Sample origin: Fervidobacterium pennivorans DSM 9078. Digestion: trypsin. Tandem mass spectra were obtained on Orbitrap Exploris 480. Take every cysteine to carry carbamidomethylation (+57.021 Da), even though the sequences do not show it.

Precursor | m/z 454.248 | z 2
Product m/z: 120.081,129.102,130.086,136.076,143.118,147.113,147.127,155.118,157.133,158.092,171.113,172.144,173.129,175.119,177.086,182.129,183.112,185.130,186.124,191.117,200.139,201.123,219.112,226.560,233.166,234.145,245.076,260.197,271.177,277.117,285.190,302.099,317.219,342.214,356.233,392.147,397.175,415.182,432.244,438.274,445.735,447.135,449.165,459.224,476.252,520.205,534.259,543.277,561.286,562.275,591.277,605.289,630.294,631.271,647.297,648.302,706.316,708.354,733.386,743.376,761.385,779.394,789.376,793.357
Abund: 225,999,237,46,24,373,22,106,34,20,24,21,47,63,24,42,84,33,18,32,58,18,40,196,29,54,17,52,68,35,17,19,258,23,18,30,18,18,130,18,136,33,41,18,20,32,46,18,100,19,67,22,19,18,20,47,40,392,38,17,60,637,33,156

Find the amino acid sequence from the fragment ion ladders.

At charge 2+, a precursor m/z of 454.248 gives a neutral mass of 906.481 Da.

Reading the y ions from the C-terminus, with water plus a proton (19.018) as the start:
y1 147.113: +128.095 = K
y2 260.197: +113.084 = L/I
y3 317.219: +57.022 = G
y4 432.244: +115.025 = D
y5 561.286: +129.042 = E
y6 708.354: +147.068 = F
y7 779.394: +71.040 = A
Going from the last y ion to the whole peptide (MH+): 128.09 = K

For the b series, read from the N-terminus and start from a proton (1.007):
b2 200.139: +199.132 = possibly A + K
b4 476.252: +276.113 = possibly E + F
b5 591.277: +115.025 = D
b6 648.302: +57.025 = G
b7 761.385: +113.083 = L/I
MH+ less water exceeds the last b ion by 128.09, corresponding to K

The peptide that matches is KAFEDGLK, with a calculated mass of 906.481 Da. Note that the steps do not separate L from I.

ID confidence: 99%
Assignments:
imm(F)	120.081
y1-H2O	129.102
y1-NH3	130.086
internal GL-CO	143.118
y1	147.113
internal GL	171.113
a2	172.144
b2-H2O	182.129
b2-NH3	183.112
internal AF-CO	191.117
b2	200.139
internal AF	219.112
internal ED	245.076
y2	260.197
internal FE	277.117
internal EDG	302.099
y3	317.219
internal FED	392.147
internal EDGL	415.182
y4	432.244
parent-NH3 2+	445.735
internal FEDG	449.165
b4-NH3	459.224
b4	476.252
y5-H2O	543.277
y5	561.286
b5	591.277
b6-H2O	630.294
b6-NH3	631.271
b6	648.302
y6	708.354
a7	733.386
b7-H2O	743.376
b7	761.385
y7	779.394